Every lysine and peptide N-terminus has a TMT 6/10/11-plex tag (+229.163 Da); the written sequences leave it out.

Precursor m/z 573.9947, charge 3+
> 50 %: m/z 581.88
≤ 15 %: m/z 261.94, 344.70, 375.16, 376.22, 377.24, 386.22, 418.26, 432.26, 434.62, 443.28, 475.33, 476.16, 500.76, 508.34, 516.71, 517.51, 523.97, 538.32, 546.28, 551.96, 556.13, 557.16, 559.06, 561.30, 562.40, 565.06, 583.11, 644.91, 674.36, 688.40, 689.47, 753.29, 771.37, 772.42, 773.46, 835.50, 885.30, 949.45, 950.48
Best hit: FVVLFNPLEQER (99%)
PTMs: only the fixed ones
Chemical formula: C78[13C]4H127N18[15N]O21
Precursor error: +3.7 ppm
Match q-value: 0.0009
From protein: Alpha-mannosidase 2x (MAN2A2, P49641)
Residues: 649-660
Species: Homo sapiens
Measured neutral mass: 1718.962 Da
Peak identities:
mz,ion
377.24,b1
386.22,y6^2
443.28,y7^2
475.33,b6^2
516.71,y8^2
523.97,b7^2
561.30,y4
562.40,y4 iso1
644.91,b9^2
688.40,b4
689.47,b4 iso1
771.37,y6
772.42,y6 iso1
835.50,b5
885.30,y7
949.45,b6
950.48,b6 iso1

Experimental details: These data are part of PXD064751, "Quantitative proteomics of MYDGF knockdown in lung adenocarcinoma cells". Sample: Homo sapiens. Digestion protease: trypsin. Run on Orbitrap Fusion Lumos, fragmented with CID. The fragment scans are low resolution (about ±0.5 m/z).